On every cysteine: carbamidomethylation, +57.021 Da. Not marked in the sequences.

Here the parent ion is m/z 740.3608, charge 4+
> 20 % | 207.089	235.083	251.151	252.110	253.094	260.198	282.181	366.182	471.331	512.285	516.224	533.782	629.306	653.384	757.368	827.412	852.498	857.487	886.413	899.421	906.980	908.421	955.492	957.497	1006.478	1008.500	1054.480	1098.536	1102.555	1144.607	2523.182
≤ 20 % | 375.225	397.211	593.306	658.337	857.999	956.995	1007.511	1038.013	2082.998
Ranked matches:
  HNTYLQECTGQREPTYQLNIHDIK, probability 0.90
Mods: only the fixed ones
Elemental formula: C127H196N38O42S
Precursor error: +1.7 ppm
Explained intensity: 55%
Source protein: E3 ubiquitin-protein ligase UBR4 (UBR4, Q5T4S7)
Organism: Homo sapiens
Measured neutral mass: 2957.414 Da
Peak annotations: 235.083 b2-17, 251.151 IH internal, 252.110 b2, 253.094 HD internal, 260.198 y2, 366.182 IHD internal, 375.225 y3, 512.285 y4, 516.224 b4, 629.306 b5, 757.368 b6, 852.498 y7, 886.413 b7, 908.421 b15^2+, 956.995 y16^2+, 957.497 y16^2+ iso1

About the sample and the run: The sample under study is from Homo sapiens. The sample: material: cultured colon cancer cells; method: Q Exactive LC-MS/MS. Protein digestion was performed with trypsin. The technique used to fragment the peptides was HCD.